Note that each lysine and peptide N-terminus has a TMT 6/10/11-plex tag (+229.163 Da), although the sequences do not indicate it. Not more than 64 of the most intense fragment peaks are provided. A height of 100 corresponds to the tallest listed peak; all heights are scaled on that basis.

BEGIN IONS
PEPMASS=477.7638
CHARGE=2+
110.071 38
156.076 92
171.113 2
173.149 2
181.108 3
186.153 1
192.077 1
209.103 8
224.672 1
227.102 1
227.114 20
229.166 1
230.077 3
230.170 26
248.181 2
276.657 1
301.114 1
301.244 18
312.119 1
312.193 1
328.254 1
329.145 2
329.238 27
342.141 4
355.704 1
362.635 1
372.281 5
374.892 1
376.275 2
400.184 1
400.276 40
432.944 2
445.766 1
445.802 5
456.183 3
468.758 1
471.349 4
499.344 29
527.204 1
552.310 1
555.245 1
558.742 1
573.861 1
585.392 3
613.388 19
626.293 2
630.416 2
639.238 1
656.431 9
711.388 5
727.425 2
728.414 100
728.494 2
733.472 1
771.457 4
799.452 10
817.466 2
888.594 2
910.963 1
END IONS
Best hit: VAVNDAH
Probability: 99%
PTMs: only the fixed ones
Molecular formula: C38[13C]4H68N11[15N]O13
Precursor mass error: -0.3 ppm
Intensity explained: 89%
Bonds covered: 6 of 6
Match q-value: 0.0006
Specificity: one end was not made by the enzyme
Peaks accounted for:
b5	728.414
y1	156.076
b2	400.276
Imm-H	110.071
b3	499.344
b1	329.238
tag ion	230.170
y2	227.114
b4	613.388
a1	301.244
b6	799.452
y2-H2O	209.103
a2	372.281
b5-NH3	711.388
a6	771.457
a3	471.349
y3	342.141
a4	585.392
int. ND	230.077
y4	456.183
int. AV	171.113
y6	626.293
int. VND	329.145
parent-H2O++	468.758
int. AVND	400.184
int. NDA	301.114

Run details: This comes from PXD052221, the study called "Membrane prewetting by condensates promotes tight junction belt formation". This one is from Canis lupus familiaris. Recorded for this sample: strain: MDCK-II. Digestion of the proteins employed trypsin. Data acquired on Orbitrap Fusion Lumos.